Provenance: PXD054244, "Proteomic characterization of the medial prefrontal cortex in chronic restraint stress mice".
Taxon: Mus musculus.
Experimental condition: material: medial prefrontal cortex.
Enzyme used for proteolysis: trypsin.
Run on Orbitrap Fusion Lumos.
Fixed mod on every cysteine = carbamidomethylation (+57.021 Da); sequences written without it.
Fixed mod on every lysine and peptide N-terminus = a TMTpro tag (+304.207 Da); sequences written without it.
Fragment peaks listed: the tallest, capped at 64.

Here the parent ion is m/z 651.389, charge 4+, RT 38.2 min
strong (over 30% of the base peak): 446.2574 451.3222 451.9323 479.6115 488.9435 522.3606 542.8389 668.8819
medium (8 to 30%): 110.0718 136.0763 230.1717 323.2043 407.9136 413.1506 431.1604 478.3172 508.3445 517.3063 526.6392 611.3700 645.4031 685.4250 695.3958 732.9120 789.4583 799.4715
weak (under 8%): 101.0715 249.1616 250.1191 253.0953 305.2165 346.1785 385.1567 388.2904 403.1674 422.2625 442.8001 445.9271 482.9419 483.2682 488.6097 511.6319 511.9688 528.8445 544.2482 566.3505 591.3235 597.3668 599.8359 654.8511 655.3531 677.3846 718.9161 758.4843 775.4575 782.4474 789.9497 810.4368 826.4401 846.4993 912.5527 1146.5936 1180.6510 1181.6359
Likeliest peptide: FKAEHDQLLLNYAK
Confidence: 99%
Elemental formula: C102[13C]21H195N23[15N]6O31; Taxon: Mus musculus; Neutral mass: 2601.527 Da; Order taken from the database: F1-K2
Marked peaks: 488.9435 (b7^3+), 446.2574 (b6^3+), 542.8389 (b4^2+), 668.8819 (b6^2+), 451.3222 (y1), 522.3606 (y2), 110.0718 (imm(H)), 136.0763 (imm(Y)), 732.9120 (b7^2+), 526.6392 (b8^3+), 685.4250 (y3), 799.4715 (y4), 611.3700 (b5^2+), 407.9136 (b5^3+), 478.3172 (b3^2+), 789.4583 (b8^2+), 305.2165 (intact tag), 912.5527 (y5), 101.0715 (imm(Q)), 253.0953 (int. HD), 442.8001 (b2^2+), 782.4474 (y4-NH3)